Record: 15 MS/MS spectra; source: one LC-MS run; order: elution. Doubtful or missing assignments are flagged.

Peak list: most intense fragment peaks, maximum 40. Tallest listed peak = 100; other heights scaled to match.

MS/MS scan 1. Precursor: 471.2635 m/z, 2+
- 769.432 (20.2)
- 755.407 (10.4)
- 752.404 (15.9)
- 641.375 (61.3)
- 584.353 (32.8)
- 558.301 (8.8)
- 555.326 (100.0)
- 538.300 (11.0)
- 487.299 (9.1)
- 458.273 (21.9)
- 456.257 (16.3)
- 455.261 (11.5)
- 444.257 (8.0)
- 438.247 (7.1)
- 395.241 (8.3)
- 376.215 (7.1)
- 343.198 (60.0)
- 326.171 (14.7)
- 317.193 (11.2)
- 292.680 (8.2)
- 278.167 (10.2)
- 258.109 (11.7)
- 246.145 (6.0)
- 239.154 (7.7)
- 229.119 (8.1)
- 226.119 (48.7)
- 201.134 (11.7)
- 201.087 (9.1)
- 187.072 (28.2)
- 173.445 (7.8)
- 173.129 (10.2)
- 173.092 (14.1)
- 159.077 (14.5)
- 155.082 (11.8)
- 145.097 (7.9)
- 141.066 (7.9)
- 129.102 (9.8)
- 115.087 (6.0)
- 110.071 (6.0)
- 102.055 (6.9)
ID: ATQGPGLAAR (confidence 98%)
Modified residues: none | Formula: C39H68N14O13 | Bond coverage: 5 of 9 | Protein's organism: Homo sapiens | Observed mass: 940.512 Da
Peak labels:
  317.193 y3
  487.299 y5
  584.353 y6
  292.680 y6++
  641.375 y7
  769.432 y8
  173.092 b2
  752.404 y8-NH3
  155.082 b2-H2O
  145.097 a2

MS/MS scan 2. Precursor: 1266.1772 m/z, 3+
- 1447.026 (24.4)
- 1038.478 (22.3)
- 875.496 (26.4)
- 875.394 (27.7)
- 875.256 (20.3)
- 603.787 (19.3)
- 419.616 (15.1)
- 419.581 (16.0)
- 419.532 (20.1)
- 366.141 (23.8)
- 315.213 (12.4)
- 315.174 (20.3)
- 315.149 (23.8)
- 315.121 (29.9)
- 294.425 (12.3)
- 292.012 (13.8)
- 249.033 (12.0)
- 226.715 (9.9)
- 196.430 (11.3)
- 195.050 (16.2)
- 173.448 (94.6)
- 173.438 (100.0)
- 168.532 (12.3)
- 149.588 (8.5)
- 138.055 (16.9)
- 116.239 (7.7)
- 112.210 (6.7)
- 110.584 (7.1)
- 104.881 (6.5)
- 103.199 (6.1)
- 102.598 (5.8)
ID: unassigned
Observed mass: 3795.510 Da

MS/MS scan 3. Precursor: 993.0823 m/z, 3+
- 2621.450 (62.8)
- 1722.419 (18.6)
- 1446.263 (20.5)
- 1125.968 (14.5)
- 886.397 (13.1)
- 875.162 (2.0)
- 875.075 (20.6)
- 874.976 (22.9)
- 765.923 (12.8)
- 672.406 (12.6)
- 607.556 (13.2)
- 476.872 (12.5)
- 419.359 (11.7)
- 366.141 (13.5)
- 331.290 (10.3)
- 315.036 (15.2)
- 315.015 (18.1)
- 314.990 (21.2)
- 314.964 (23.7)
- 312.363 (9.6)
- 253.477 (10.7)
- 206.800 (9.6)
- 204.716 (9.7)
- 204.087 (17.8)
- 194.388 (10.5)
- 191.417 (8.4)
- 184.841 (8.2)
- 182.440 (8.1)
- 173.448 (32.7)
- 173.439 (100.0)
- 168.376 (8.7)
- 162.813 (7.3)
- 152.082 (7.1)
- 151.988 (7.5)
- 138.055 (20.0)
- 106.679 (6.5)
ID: unassigned
Observed mass: 2976.225 Da

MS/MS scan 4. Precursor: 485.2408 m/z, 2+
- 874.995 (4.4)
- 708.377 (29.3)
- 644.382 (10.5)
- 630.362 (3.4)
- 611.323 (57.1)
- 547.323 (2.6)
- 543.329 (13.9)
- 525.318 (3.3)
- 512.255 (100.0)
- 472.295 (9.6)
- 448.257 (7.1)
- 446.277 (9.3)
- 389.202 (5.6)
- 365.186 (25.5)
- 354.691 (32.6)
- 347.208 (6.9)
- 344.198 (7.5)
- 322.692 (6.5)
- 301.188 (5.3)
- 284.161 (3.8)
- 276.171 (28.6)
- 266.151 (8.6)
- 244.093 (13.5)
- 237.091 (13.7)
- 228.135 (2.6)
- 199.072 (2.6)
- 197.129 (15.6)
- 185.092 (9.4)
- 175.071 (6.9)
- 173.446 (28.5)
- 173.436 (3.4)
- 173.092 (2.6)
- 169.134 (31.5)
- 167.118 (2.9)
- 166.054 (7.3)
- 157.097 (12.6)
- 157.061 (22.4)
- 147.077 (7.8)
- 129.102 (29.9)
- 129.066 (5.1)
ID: SSSPVFKAM[+15.9949] (confidence 99%)
Modified residues: oxidation on M9 | Formula: C42H68N10O14S | Bond coverage: 7 of 8 | Protein's organism: Homo sapiens | Observed mass: 968.467 Da
Peak labels:
  166.054 y1
  237.091 y2
  365.186 y3
  512.255 y4
  611.323 y5
  708.377 y6
  354.691 y6++
  175.071 b2
  173.092 y2-CH4SO
  301.188 y3-CH4SO
  448.257 y4-CH4SO
  547.323 y5-CH4SO
  644.382 y6-CH4SO
  322.692 y6-CH4SO++
  389.202 y7-H2O++
  157.061 b2-H2O
  244.093 b3-H2O
  147.077 a2
  157.097 int SP-CO
  169.134 int PV-CO
  185.092 int SP
  197.129 int PV
  266.151 int SPV-H2O
  276.171 int FK
  284.161 int SPV
  344.198 int PVF
  347.208 int FKA
  446.277 int VFKA
  472.295 int PVFK
  543.329 int PVFKA

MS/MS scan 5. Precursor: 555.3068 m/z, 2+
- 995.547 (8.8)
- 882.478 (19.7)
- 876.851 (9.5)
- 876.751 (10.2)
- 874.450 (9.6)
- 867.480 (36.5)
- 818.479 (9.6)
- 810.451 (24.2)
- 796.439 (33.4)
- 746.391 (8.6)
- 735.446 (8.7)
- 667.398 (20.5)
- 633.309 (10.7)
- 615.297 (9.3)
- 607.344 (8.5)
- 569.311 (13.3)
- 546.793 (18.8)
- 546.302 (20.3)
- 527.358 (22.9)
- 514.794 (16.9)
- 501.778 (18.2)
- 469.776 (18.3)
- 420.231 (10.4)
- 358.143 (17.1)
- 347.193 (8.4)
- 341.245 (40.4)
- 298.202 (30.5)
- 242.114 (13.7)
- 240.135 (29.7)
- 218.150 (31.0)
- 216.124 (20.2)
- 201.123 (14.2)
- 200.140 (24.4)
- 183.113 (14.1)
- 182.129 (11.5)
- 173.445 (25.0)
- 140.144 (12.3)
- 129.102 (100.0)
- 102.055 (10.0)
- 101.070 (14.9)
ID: QVM[+15.9949]KFIEKA (confidence 99%)
Modified residues: oxidation on M3 | Formula: C50H84N12O14S | Bond coverage: 5 of 8 | Protein's organism: Homo sapiens | Observed mass: 1108.599 Da
Peak labels:
  218.150 y2
  347.193 y3
  607.344 y5
  735.446 y6
  882.478 y7
  201.123 y2-NH3
  818.479 y7-CH4SO
  358.143 b3-NH3
  633.309 b5-NH3
  746.391 b6-NH3
  874.450 b7-H2O
  501.778 b8-H2O++
  101.070 a1
  200.140 a2
  546.302 parent-H2O++
  546.793 parent-NH3++
  102.055 imm. E

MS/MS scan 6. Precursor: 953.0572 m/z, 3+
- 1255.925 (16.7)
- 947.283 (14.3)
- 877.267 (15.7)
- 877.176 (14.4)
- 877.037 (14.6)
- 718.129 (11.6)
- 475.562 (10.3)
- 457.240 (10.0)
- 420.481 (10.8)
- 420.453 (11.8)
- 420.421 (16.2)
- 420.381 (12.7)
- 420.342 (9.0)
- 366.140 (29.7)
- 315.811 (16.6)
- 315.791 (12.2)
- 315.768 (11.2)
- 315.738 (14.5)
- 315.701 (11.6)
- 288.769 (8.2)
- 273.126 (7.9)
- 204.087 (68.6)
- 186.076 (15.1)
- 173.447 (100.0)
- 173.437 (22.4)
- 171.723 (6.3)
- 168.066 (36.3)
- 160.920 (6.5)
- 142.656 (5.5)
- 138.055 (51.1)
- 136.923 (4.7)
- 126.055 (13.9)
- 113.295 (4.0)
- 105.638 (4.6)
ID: not identified
Observed mass: 2856.150 Da

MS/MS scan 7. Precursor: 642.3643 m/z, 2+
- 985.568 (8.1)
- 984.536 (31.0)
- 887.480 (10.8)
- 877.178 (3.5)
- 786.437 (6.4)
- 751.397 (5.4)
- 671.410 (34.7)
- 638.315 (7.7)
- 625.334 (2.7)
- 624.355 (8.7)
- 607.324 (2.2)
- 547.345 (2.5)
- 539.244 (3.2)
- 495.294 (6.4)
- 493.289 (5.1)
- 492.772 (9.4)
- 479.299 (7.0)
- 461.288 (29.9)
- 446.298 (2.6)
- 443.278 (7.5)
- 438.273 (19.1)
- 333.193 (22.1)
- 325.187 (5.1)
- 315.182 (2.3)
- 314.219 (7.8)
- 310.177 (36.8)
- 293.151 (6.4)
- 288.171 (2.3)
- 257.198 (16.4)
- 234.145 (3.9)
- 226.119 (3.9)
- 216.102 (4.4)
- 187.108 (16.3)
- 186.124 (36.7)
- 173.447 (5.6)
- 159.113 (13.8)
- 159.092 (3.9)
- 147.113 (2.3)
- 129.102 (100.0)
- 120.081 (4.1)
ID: SVIPTDPQVLSK (confidence 99%)
Modified residues: none | Formula: C57H98N14O19 | Bond coverage: 8 of 11 | Protein's organism: Homo sapiens | Observed mass: 1282.714 Da
Peak labels:
  147.113 y1
  234.145 y2
  446.298 y4
  671.410 y6
  786.437 y7
  887.480 y8
  984.536 y9
  492.772 y9++
  187.108 b2
  129.102 y1-H2O
  159.113 a2
  325.187 int PQV
  438.273 int PQVL
  539.244 int PTDPQ
  638.315 int PTDPQV

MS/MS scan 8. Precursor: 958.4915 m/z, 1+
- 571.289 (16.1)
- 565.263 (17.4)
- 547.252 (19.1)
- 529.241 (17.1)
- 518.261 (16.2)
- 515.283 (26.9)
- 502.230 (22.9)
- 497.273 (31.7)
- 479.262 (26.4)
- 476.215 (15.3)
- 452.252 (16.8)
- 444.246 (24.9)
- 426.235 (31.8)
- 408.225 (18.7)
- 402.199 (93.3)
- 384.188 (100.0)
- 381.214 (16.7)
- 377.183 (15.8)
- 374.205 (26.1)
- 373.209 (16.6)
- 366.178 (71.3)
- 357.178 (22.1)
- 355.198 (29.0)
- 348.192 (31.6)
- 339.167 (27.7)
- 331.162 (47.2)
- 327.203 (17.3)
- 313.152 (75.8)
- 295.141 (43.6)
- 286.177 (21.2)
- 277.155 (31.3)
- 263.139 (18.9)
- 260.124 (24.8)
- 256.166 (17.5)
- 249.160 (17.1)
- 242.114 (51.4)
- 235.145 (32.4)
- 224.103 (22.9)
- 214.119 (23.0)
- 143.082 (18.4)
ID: AASTAIYVY (confidence 90%)
Modified residues: none | Formula: C45H67N9O14 | Bond coverage: 4 of 8 | Protein's organism: Homo sapiens | Observed mass: 957.484 Da
Peak labels:
  143.082 b2
  331.162 b4
  402.199 b5
  515.283 b6
  263.139 y2-H2O
  313.152 b4-H2O
  384.188 b5-H2O
  497.273 b6-H2O
  374.205 a5
  242.114 int AST-H2O
  260.124 int AST
  286.177 int TAI
  348.192 int AIY
  373.209 int STAI

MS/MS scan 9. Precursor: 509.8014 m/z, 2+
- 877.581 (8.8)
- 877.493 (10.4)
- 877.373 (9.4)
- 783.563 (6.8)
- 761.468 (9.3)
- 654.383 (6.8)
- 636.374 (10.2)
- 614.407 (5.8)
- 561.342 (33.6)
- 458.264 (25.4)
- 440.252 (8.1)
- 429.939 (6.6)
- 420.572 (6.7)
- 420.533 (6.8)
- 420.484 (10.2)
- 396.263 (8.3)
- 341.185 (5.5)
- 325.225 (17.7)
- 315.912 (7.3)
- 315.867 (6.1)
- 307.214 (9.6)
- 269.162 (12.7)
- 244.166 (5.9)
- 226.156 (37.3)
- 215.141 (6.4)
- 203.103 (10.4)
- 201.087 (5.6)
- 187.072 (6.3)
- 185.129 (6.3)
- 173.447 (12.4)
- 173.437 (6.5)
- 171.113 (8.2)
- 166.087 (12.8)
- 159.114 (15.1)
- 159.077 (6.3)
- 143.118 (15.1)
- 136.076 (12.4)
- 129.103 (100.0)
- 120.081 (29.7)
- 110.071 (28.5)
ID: KTIDPKVAF (confidence 60%)
Observed mass: 1017.588 Da
Peak labels:
  166.087 y1
  561.342 y5
  458.264 b4
  325.225 b3-H2O
  440.252 b4-H2O
  341.185 int DPK
  396.263 int PKVA
  120.081 imm. F

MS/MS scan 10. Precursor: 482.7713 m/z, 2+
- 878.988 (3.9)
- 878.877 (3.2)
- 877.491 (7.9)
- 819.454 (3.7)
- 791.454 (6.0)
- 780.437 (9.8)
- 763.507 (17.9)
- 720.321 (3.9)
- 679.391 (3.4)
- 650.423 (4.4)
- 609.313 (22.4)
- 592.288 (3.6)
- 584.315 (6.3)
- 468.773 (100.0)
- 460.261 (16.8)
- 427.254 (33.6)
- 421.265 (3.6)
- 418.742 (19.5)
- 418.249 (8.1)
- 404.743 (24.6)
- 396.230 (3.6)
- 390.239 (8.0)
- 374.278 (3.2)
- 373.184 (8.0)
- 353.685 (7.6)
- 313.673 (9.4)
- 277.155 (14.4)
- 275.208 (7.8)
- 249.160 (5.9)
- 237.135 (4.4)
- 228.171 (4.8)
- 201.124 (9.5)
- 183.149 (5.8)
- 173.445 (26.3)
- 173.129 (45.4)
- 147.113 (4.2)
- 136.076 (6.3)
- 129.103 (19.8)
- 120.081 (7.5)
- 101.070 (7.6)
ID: no confident match
Observed mass: 963.528 Da

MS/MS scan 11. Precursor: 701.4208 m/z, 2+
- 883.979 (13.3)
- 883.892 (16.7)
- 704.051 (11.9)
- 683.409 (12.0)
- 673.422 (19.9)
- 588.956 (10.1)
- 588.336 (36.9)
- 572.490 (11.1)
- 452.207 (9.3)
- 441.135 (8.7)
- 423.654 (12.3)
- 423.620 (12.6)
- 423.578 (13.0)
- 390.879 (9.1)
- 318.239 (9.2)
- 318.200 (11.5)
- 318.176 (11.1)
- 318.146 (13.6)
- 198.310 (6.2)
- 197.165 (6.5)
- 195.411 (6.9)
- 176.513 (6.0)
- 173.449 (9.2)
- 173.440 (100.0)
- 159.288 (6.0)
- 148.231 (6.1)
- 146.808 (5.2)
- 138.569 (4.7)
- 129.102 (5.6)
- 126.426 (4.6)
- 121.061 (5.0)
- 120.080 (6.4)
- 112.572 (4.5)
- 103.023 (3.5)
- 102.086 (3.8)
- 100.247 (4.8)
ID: no confident match
Observed mass: 1400.827 Da

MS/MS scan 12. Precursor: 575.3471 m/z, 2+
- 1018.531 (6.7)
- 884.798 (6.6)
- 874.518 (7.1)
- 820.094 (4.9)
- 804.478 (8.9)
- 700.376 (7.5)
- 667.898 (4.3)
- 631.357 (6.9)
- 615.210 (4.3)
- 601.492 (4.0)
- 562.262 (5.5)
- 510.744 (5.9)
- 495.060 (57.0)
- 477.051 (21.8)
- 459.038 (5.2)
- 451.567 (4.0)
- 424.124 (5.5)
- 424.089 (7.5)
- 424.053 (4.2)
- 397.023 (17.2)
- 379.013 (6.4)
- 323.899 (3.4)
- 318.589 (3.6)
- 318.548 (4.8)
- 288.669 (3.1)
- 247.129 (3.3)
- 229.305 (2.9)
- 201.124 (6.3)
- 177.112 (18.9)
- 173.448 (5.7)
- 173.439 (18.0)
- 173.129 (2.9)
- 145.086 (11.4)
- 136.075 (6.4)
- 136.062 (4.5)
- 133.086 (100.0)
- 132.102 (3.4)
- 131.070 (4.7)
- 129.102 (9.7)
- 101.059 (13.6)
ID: unknown
Observed mass: 1148.680 Da

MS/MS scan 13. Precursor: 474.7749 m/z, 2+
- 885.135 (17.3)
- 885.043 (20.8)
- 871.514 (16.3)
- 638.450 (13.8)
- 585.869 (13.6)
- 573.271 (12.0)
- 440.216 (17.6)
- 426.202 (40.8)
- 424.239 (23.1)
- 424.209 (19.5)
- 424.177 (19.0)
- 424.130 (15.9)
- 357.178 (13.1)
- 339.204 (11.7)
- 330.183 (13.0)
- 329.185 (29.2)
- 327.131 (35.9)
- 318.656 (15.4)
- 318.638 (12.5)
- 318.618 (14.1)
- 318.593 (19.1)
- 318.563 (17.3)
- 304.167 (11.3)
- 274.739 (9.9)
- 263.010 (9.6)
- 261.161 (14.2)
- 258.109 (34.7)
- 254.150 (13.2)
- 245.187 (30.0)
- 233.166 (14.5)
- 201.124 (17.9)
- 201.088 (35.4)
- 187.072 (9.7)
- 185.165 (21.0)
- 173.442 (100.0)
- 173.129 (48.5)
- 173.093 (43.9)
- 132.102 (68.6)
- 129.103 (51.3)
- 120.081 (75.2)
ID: AEGVFLSLI (confidence 85%)
Modified residues: none | Formula: C45H73N9O13 | Bond coverage: 5 of 8 | Protein's organism: Homo sapiens | Observed mass: 947.535 Da
Peak labels:
  132.102 y1
  245.187 y2
  201.088 b2
  258.109 b3
  357.178 b4
  173.093 a2
  329.185 a4
  304.167 int GVF
  120.081 imm. F

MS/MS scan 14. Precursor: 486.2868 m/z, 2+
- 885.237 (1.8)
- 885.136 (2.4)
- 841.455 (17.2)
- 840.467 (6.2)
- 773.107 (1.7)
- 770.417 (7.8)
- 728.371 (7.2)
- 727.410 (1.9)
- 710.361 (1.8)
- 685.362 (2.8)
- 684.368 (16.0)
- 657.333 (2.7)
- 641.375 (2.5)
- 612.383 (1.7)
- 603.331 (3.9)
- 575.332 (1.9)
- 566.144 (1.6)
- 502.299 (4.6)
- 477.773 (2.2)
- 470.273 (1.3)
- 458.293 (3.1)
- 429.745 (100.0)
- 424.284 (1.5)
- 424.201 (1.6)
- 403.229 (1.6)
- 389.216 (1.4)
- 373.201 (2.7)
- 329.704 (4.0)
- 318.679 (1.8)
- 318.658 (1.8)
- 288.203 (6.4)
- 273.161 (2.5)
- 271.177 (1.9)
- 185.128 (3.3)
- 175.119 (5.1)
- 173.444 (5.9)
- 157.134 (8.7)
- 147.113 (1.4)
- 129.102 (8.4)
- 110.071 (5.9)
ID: LAERVDRL (confidence 98%)
Modified residues: none | Formula: C41H74N14O13 | Bond coverage: 7 of 7 | Protein's organism: Homo sapiens | Observed mass: 970.559 Da
Peak labels:
  288.203 y2
  403.229 y3
  502.299 y4
  329.704 y5++
  429.745 y7++
  185.128 b2
  470.273 b4
  684.368 b6
  840.467 b7
  271.177 y2-NH3
  641.375 y5-NH3
  770.417 y6-NH3
  841.455 y7-NH3
  157.134 a2
  477.773 parent-NH3++

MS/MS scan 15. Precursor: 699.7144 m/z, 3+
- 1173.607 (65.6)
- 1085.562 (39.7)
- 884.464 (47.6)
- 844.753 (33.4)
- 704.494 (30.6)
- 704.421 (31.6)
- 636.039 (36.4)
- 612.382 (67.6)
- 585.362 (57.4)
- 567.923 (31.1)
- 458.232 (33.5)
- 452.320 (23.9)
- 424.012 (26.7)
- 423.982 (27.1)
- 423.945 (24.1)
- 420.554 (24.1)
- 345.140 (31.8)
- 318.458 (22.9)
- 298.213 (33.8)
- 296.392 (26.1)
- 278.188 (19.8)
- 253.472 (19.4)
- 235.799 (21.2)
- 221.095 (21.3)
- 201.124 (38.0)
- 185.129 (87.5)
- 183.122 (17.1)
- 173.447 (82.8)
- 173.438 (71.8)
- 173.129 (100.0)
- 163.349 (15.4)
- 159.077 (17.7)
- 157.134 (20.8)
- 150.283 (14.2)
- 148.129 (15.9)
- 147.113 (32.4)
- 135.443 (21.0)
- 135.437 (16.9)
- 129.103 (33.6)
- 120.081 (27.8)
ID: no reliable match
Observed mass: 2096.121 Da

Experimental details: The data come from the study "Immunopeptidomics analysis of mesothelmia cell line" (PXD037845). Sample origin: Homo sapiens. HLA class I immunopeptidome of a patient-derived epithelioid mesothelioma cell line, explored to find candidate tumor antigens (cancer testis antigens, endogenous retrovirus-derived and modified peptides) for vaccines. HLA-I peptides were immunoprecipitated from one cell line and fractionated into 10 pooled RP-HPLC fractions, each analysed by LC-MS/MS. Measurement was carried out with no protease digestion. The data come from Orbitrap Fusion.